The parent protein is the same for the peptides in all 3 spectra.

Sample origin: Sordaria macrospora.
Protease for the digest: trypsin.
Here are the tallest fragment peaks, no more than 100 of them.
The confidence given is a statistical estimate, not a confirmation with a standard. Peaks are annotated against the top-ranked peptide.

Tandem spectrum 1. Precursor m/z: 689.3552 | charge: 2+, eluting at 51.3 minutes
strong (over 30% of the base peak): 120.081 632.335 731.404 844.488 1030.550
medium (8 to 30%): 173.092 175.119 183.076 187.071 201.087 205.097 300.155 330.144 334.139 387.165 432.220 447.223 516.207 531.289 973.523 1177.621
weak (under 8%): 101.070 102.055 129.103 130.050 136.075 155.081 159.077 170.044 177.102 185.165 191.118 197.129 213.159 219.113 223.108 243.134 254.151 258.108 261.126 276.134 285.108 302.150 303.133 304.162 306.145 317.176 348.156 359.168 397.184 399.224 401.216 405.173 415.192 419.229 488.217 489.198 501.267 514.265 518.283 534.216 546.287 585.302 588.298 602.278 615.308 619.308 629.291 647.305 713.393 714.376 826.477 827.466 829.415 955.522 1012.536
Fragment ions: {"y1 +R": 175.119, "y2 +E": 304.162, "y3 +Q": 432.220, "y4 +V": 531.289, "y5 +T": 632.335, "y6 +V": 731.404, "y7 +L": 844.488, "y8 +E": 973.523, "y9 +G": 1030.550, "y10 +F": 1177.621, "b2 +EA": 201.087, "b3 +F": 348.156, "b4 +G": 405.173, "b5 +E": 534.216, "b6 +L": 647.305, "y3-NH3": 415.192, "y4-NH3": 514.265, "y5-NH3": 615.308, "y6-H2O": 713.393, "y6-NH3": 714.376, "y7-H2O": 826.477, "y7-NH3": 827.466, "y8-H2O": 955.522, "y9-H2O": 1012.536, "b2-H2O": 183.076, "b3-H2O": 330.144, "b4-H2O": 387.165, "b5-H2O": 516.207, "b6-H2O": 629.291, "b8-H2O": 829.415, "a1": 102.055, "a2": 173.092, "a6": 619.308, "internal GE-CO": 159.077, "internal FG-CO": 177.102, "internal LV-CO": 185.165, "internal GE": 187.071, "internal AF-CO": 191.118, "internal FG": 205.097, "internal LV": 213.159, "internal AF": 219.113, "internal EL": 243.134, "internal QE": 258.108, "internal AFG": 276.134, "internal GEL": 300.155, "internal FGE": 334.139, "internal GELV": 399.224, "internal FGEL": 447.223, "immonium Q": 101.070, "immonium F": 120.081}
Suggested sequence: EAFGELVTVQER - very strong

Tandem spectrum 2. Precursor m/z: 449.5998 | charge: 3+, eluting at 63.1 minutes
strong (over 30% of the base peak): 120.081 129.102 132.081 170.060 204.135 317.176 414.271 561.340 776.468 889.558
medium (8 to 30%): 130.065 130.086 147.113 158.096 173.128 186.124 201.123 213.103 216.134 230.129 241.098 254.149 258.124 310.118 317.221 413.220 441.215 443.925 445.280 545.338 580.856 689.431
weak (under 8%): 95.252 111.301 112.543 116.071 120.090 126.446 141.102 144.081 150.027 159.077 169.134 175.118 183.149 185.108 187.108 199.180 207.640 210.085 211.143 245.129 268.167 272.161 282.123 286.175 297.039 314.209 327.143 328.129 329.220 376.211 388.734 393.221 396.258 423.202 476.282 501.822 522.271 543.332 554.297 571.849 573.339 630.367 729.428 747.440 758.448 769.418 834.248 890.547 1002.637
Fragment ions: {"y1 +K": 147.113, "y2 +G": 204.135, "y3 +L": 317.221, "y4 +P": 414.271, "y4(2+)": 207.640, "y5 +F": 561.340, "y6 +K": 689.431, "y7 +S": 776.468, "y7(2+)": 388.734, "y8 +L": 889.558, "y8(2+)": 445.280, "y9 +I": 1002.637, "y9(2+)": 501.822, "y10(2+) +S": 545.338, "y11(2+) +A": 580.856, "b2 +WA": 258.124, "y1-H2O": 129.102, "y1-NH3": 130.086, "y2-H2O": 186.124, "y2-NH3": 187.108, "y4-H2O": 396.258, "y11-H2O(2+)": 571.849, "b3-H2O": 327.143, "a2": 230.129, "precursor-NH3(3+)": 443.925, "internal AS": 159.077, "internal SI-CO": 173.128, "internal PL-CO": 183.149, "internal SI": 201.123, "internal PL": 211.143, "internal SK": 216.134, "internal FP": 245.129, "internal ASI-H2O": 254.149, "internal PLG": 268.167, "internal ASI": 272.161, "internal SIL": 314.209, "internal LSK": 329.220, "immonium F": 120.081}
Suggested sequence: WASILSKFPLGK - very strong

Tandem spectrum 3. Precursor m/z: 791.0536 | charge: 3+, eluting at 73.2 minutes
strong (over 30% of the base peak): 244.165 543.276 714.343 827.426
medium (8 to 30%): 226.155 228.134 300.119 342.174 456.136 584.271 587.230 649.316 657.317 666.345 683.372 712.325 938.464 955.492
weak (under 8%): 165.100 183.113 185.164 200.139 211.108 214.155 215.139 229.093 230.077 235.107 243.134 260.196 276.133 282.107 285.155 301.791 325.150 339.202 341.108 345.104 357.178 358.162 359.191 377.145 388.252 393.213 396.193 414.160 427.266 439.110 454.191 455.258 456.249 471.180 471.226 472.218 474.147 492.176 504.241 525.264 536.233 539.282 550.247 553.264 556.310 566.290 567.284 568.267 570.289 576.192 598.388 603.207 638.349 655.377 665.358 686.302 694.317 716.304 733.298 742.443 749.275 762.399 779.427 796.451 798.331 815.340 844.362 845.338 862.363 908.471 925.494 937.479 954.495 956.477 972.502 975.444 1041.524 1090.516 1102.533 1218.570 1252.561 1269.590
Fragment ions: {"y2 +PK": 244.165, "y3 +D": 359.191, "y5 +PS": 543.276, "y6 +N": 657.317, "y7 +G": 714.343, "y8 +L": 827.426, "y9 +Q": 955.492, "y10 +F": 1102.533, "b2 +LN": 228.134, "b3 +N": 342.174, "b4 +L": 455.258, "b6 +EV": 683.372, "b7 +L": 796.451, "b8 +E": 925.494, "b11 +DND": 1269.590, "y2-H2O": 226.155, "y5-H2O": 525.264, "y9-H2O": 937.479, "y9-NH3": 938.464, "b2-NH3": 211.108, "b3-NH3": 325.150, "b5-H2O": 566.290, "b5-NH3": 567.284, "b6-H2O": 665.358, "b6-NH3": 666.345, "b7-NH3": 779.427, "b8-NH3": 908.471, "b11-NH3": 1252.561, "a2": 200.139, "a4": 427.266, "a6": 655.377, "internal LE-CO": 215.139, "internal NN": 229.093, "internal DN": 230.077, "internal LE": 243.134, "internal FQ": 276.133, "internal PSD-H2O": 282.107, "internal LGN": 285.155, "internal PSD": 300.119, "internal DND": 345.104, "internal NLE": 357.178, "internal LED": 358.162, "internal NDF": 377.145, "internal NPSD": 414.160, "internal EDND": 474.147, "internal DFQL": 504.241}
Suggested sequence: LNNLEVLEDNDFQLGNPSDPK - very strong
Likely co-fragmented peptide: FEGQELSAIDYM[Oxidation]DDGSPIQLK (3+, m/z 791.37): y2 260.196, y3 388.252, y5 598.388, y7 742.443, y9 972.502

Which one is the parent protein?
Glutathione S-transferase (SMACR_07466, A0A8S8ZD03).

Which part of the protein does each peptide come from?
LNNLEVLEDNDFQLGNPSDPK (25-45), WASILSKFPLGK (46-57), EAFGELVTVQER (212-223).

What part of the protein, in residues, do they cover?
Residue count: 45 covered of 229 total (20%).